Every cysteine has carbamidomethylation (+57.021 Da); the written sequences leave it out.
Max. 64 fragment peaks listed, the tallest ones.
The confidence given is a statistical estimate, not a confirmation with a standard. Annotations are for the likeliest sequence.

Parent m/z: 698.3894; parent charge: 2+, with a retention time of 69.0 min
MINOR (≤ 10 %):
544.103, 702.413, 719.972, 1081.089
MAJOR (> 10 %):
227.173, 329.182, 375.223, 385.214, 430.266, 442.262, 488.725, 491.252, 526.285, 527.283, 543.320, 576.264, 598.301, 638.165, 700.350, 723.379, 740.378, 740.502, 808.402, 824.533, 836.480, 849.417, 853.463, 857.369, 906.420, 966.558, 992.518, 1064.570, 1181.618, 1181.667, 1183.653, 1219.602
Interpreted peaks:
375.223  y3 +DLK
740.378  y6 +TYT
853.463  y7 +I
966.558  y8 +I
1181.618  y10 +TN
543.320  b5
526.285  b5-NH3
329.182  internal ITN
442.262  internal ITNI
Ranked matches: {"TITNIITYTDLK": "tentative, 45%", "TITNIITYTDIK": "tentative, 45%"}
Measured neutral mass: 1394.764 Da

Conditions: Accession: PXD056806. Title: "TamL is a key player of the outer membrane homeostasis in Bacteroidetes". Sample origin: Flavobacterium johnsoniae. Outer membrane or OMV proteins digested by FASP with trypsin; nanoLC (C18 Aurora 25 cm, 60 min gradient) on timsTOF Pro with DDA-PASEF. Conditions of this sample: medium: CYE medium. The proteins had been digested by trypsin. Source instrument: timsTOF Pro.